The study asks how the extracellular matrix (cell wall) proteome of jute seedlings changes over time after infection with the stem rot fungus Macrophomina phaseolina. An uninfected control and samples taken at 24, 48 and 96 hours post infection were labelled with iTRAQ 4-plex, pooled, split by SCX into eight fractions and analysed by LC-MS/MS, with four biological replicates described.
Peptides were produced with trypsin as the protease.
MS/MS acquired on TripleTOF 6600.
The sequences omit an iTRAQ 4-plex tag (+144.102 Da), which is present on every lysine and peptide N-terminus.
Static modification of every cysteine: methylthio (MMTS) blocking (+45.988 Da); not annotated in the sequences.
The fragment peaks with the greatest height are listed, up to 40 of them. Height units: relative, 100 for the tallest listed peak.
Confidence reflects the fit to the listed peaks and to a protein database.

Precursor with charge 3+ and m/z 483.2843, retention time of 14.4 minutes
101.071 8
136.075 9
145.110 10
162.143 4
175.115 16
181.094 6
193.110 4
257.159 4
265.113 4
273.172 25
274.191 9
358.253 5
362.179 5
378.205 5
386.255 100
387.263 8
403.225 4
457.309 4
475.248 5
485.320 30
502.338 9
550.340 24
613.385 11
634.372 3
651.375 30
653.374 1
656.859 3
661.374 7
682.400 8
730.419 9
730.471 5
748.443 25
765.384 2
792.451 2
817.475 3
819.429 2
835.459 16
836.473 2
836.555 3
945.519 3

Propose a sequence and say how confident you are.
QIVQSPTYIVR
Estimated probability: 99%

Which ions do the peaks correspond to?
{"y1": 175.115, "y2": 274.191, "y3": 387.263, "y4": 550.340, "y5": 651.375, "y6": 748.443, "y7": 835.459, "b1": 273.172, "b2": 386.255, "b3": 485.320, "b4": 613.385, "y2-NH3": 257.159, "y5-NH3": 634.372, "y6-H2O": 730.419, "y7-H2O": 817.475, "y8-H2O": 945.519, "b5-H2O": 682.400, "a2": 358.253, "a3": 457.309, "PTY internal": 362.179, "TYI internal": 378.205, "imm. Q": 101.071, "imm. Y": 136.075, "cleaved tag": 145.110, "y7 iso1": 836.473}